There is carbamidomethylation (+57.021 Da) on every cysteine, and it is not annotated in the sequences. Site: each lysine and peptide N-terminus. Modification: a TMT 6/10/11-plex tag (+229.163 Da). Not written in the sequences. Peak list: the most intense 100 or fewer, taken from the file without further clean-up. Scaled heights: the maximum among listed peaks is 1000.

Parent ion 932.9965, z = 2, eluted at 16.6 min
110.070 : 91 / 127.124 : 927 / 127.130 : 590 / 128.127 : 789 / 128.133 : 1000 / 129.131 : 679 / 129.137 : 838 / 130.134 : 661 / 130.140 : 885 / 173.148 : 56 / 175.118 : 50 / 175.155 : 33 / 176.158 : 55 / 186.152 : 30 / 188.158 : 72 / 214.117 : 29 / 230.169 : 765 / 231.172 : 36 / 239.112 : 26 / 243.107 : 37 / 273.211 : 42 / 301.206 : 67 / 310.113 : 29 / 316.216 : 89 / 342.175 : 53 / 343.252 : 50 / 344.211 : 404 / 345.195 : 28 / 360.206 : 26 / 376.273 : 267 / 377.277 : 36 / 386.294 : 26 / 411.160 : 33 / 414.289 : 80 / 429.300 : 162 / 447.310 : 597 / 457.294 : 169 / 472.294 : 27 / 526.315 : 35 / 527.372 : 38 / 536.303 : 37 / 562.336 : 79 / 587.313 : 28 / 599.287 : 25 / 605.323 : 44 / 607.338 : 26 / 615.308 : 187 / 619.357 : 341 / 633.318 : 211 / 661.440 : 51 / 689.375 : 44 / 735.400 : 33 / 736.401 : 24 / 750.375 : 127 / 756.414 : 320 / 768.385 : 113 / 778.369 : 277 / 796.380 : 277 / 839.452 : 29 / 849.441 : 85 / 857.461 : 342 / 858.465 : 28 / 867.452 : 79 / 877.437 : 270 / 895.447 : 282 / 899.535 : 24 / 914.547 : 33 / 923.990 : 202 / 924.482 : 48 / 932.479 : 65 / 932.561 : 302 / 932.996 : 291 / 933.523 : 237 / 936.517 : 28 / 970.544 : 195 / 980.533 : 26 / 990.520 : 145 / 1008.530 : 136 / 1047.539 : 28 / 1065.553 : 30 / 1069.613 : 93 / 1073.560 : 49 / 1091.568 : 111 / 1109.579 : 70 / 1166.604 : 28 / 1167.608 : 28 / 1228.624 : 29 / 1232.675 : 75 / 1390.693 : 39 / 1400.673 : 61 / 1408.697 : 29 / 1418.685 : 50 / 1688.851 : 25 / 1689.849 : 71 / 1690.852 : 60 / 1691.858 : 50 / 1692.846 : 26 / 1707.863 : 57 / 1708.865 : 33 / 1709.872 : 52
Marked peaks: nothing assigned
Ranked matches: not identified
Observed mass: 1863.978 Da

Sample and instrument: Proteins were subjected to digestion with trypsin. These are HCD spectra.